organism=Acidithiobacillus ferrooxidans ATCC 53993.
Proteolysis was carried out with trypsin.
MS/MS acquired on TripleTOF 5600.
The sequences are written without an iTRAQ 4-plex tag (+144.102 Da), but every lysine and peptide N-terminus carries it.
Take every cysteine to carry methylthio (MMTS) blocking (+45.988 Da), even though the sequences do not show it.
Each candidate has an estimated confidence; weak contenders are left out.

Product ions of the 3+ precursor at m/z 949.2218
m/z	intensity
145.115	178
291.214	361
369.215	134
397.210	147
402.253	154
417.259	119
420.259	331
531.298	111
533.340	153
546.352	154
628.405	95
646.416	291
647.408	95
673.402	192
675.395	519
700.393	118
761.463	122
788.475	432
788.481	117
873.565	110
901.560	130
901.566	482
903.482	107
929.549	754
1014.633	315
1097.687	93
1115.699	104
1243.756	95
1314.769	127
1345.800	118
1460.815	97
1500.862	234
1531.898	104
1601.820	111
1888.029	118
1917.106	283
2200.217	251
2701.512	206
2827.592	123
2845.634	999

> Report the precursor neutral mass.
2844.644 Da, found by subtracting 1.00728 from the m/z and multiplying the difference by 3.

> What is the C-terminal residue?
It is lysine (K).

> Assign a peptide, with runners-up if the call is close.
{"EKEILITQAADSGKPADIIEK": "99%"}

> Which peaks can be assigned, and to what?
2845.634 -> p, 929.549 -> y7, 675.395 -> b3, 788.475 -> b4, 291.214 -> y1, 420.259 -> y2, 1014.633 -> b6, 646.416 -> y4, 1917.106 -> b14, 2200.217 -> b17, 1500.862 -> b11, 673.402 -> y10 2+, 402.253 -> y2-H2O, 546.352 -> b2, 533.340 -> y3, 397.210 -> internal-PADI, 901.560 -> b5, 1314.769 -> b9, 761.463 -> y5, 417.259 -> internal-SGK, 1345.800 -> y10, 873.565 -> a5, 1115.699 -> b7, 1460.815 -> y11, 647.408 -> a3, 1243.756 -> b8, 628.405 -> y4-H2O, 1097.687 -> b7-H2O

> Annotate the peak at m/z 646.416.
At m/z 646.416: y4, corresponding to the last 4 residues (IIEK), charge 1+.

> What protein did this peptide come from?
Elongation factor Ts (tsf, B5EQP9), residues 201 to 221.

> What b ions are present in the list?
b2, b3, b4, b5, b6, b7, b8, b9, b11, b14 and b17.